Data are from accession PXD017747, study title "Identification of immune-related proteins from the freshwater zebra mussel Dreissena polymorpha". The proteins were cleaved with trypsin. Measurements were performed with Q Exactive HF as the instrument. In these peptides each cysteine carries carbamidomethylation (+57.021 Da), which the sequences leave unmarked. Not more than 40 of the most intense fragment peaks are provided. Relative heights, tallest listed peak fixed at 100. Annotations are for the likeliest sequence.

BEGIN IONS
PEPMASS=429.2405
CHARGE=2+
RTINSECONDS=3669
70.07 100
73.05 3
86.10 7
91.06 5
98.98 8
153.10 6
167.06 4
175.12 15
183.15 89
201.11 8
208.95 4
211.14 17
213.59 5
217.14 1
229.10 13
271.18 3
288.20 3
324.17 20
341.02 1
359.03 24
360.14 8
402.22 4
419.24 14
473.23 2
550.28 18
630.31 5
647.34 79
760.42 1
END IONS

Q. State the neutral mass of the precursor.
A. 856.466 Da, from (m/z − 1.00728) × 2.

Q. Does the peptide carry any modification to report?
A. No, there is none to report.

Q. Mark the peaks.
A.
- 70.07: Imm-P
- 86.10: Imm-L/I
- 175.12: y1
- 183.15: a2
- 201.11: internal-PM-CO
- 211.14: b2
- 229.10: internal-PM
- 271.18: y2-NH3
- 288.20: y2
- 324.17: y5²⁺
- 360.14: internal-PMM
- 402.22: y3-NH3
- 419.24: y3
- 473.23: internal-LPMM
- 550.28: y4
- 630.31: y5-NH3
- 647.34: y5
- 760.42: y6

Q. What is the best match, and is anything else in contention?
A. {"PLPMMLR": "secure"}